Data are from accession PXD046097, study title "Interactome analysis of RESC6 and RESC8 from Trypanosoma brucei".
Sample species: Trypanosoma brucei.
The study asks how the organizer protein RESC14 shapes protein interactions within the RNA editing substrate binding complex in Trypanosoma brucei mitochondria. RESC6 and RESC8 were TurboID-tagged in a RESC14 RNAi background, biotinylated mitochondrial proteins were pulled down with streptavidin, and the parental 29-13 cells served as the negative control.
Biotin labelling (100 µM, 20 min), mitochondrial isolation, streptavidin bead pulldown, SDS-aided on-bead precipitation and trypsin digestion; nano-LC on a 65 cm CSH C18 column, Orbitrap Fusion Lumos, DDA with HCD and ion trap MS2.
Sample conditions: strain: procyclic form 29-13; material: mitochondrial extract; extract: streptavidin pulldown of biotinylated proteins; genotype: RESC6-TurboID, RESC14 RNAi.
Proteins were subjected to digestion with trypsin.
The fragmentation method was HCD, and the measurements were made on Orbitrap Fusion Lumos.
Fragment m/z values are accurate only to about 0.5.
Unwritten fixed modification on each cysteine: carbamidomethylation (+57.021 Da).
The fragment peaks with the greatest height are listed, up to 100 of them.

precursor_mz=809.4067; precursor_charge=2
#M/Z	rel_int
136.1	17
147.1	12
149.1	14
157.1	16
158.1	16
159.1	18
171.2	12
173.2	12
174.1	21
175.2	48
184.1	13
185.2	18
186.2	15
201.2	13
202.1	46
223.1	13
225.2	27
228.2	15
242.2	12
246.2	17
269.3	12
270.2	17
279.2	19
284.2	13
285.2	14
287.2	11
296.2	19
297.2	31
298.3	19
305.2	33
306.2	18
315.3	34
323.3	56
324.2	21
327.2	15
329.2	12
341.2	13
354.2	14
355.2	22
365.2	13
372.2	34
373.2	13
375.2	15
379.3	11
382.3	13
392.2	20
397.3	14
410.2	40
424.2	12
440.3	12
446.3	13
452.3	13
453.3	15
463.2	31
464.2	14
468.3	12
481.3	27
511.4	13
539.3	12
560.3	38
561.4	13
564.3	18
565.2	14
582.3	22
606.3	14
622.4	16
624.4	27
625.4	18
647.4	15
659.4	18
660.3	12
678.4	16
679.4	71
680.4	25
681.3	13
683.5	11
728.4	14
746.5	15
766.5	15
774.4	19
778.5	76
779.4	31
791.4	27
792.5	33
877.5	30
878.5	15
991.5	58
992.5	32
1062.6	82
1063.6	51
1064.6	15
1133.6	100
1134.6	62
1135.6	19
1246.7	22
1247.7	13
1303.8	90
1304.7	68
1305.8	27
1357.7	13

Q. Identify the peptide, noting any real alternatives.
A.
1. NSIGLAANVVGSCAER (99%)

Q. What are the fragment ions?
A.
1133.6,y11
1303.8,y13
1062.6,y10
778.5,y7
679.4,y6
1304.7,y13+i
1134.6,y11+i
991.5,y9
1063.6,y10+i
175.2,y1
202.1,b2
315.3,b3
372.2,b4
992.5,y9+i
779.4,y7+i
297.2,b3-H2O
877.5,y8
680.4,y6+i
1246.7,y12
355.2,b4-NH3
174.1,a2
185.2,b2-NH3
622.4,y5
375.2,y3
878.5,y8+i
354.2,b4-H2O
1247.7,y12+i
184.1,b2-H2O
468.3,b5-NH3
539.3,b6-NH3
287.2,a3 or y2-NH3

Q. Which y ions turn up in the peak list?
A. y1, y3, y5, y6, y7, y8, y9, y10, y11, y12 and y13.

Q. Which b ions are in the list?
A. b2, b3 and b4.